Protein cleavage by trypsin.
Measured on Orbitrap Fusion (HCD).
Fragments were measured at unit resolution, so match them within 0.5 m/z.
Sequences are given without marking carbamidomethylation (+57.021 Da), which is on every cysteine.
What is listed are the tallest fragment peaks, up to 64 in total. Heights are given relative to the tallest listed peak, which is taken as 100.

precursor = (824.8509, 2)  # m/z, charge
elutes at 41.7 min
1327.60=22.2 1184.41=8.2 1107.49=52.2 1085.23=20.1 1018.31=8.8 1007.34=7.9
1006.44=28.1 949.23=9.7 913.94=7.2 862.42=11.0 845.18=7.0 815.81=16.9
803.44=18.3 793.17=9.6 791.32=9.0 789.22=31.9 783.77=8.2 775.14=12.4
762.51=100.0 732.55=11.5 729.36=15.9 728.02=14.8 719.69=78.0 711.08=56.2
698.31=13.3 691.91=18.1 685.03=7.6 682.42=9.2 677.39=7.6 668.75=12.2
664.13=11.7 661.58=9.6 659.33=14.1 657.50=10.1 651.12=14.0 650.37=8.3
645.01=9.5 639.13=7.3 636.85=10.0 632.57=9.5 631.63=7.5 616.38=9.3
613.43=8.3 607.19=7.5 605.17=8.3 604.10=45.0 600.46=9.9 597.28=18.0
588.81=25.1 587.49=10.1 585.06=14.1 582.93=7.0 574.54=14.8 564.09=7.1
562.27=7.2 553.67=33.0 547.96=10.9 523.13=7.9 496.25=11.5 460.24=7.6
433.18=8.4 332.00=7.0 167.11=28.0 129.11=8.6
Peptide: SSM(ox)GYTGSADIEQMR (prob. 90%)
Modified residues: oxidation on M3
Molecular formula: C65H105N19O27S2
Calculated mass: 1647.6869 Da
Bond coverage: 6 of 14
Stretches of unproven order: S1-M3, G4-Y5, D10-R15
Annotated peaks:
mz,ion
791.32,y6
862.42,y7
949.23,y8
1006.44,y9
1107.49,y10
1327.60,y12
659.33,y5-NH3
845.18,y7-NH3
815.81,prec-H2O 2+
1007.34,y9 13C